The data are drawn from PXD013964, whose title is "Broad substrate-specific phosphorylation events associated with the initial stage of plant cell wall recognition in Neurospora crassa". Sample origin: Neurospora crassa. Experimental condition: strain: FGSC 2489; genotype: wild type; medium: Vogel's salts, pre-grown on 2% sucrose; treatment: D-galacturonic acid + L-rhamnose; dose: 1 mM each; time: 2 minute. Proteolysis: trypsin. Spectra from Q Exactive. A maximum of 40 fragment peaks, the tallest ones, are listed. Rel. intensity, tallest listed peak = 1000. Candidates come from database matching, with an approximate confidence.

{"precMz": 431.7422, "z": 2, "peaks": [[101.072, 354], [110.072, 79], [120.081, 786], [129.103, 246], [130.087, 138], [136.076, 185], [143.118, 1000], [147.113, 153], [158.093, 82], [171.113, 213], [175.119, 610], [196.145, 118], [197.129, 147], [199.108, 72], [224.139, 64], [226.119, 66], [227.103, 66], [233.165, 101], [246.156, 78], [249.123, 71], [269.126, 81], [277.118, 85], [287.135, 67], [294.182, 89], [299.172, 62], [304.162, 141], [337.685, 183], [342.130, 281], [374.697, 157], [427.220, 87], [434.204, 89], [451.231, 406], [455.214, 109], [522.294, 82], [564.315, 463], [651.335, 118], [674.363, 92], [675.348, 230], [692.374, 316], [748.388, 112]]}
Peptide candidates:
1. GLQLFER - 99%
Modifications: none; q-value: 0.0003; Protein match: Ergothioneine biosynthesis protein 1 (egt-1, Q7RX33); Taxon: Neurospora crassa; Measured neutral mass: 861.470 Da; Residues whose order the peaks leave open: G1-L2
Fragment assignments:
143.12 → a2
120.08 → imm. F
175.12 → y1
564.32 → y4
451.23 → y3
101.07 → imm. Q
692.37 → y5
675.35 → y5-NH3
171.11 → b2
337.69 → y5-H2O++
304.16 → y2
674.36 → y5-H2O
434.20 → y3-NH3
277.12 → int FE
158.09 → y1-NH3
249.12 → int FE-CO
287.14 → y2-NH3
299.17 → b3